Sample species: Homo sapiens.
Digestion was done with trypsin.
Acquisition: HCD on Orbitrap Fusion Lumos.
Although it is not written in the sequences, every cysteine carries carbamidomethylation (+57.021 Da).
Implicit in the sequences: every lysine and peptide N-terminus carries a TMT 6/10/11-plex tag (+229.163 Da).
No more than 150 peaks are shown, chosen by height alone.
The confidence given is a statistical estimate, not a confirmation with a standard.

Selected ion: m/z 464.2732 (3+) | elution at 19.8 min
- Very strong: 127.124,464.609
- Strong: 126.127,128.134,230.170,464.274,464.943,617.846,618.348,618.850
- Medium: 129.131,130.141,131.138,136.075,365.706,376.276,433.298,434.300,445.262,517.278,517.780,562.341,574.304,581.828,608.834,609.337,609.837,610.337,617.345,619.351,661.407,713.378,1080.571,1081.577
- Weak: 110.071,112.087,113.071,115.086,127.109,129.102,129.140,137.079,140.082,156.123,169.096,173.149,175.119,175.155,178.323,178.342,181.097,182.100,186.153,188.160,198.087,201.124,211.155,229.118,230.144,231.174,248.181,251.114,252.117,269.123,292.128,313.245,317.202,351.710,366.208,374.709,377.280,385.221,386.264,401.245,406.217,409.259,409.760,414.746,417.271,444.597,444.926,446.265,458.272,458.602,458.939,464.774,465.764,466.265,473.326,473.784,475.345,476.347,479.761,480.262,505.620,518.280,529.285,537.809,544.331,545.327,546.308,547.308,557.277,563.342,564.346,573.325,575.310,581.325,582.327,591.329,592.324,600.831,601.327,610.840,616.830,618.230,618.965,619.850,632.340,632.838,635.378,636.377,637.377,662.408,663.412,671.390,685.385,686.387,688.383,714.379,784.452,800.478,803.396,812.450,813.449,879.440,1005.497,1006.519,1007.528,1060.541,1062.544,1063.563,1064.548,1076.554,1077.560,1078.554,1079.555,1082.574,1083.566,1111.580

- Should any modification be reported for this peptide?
  The answer is no.

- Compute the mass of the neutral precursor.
  Multiplying (m/z − 1.00728) by 3 gives a neutral mass of 1389.798 Da.

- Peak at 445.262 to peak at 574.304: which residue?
  Gap 129.042: glutamate (E), residue mass 129.043.

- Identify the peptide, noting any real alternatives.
  SQERVEGK (prob. 0.99)

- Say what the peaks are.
  112.09 = R-NH3 immonium, 126.13 = reporter, 127.12 = reporter, 128.13 = reporter, 129.13 = reporter, 129.14 = reporter, 130.14 = reporter, 131.14 = reporter, 230.17 = cleaved tag, 231.17 = cleaved tag iso1, 317.20 = b_1, 365.71 = b_4++, 366.21 = b_4++ iso1, 376.28 = y_1, 377.28 = y_1 iso1, 385.22 = ERV internal, 409.26 = y_5++, 409.76 = y_5++ iso1, 417.27 = a_2, 433.30 = y_2, 434.30 = y_2 iso1, 445.26 = b_2, 446.27 = b_2 iso1, 458.27 = precursor-H2O+++, 458.60 = precursor-NH3+++, 458.94 = precursor-NH3+++ iso1, 464.27 = precursor+++, 473.78 = y_6++, 479.76 = b_6++, 480.26 = b_6++ iso1, 537.81 = y_7++, 544.33 = y_3-H2O, 546.31 = a_3, 547.31 = a_3 iso1, 557.28 = b_3-NH3, 562.34 = y_3, 563.34 = y_3 iso1, 564.35 = y_3 iso2, 574.30 = b_3, 575.31 = b_3 iso1, 661.41 = y_4, 662.41 = y_4 iso1, 663.41 = y_4 iso2, 713.38 = b_4-NH3, 714.38 = b_4-NH3 iso1, 800.48 = y_5-NH3, 812.45 = b_5-NH3

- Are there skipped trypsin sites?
  1, located after R4.

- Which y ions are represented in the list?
  y1, y2, y3, y4, y5, y6 and y7.

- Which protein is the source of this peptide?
  Argininosuccinate synthase (ASS1, P00966), residues 341 to 348.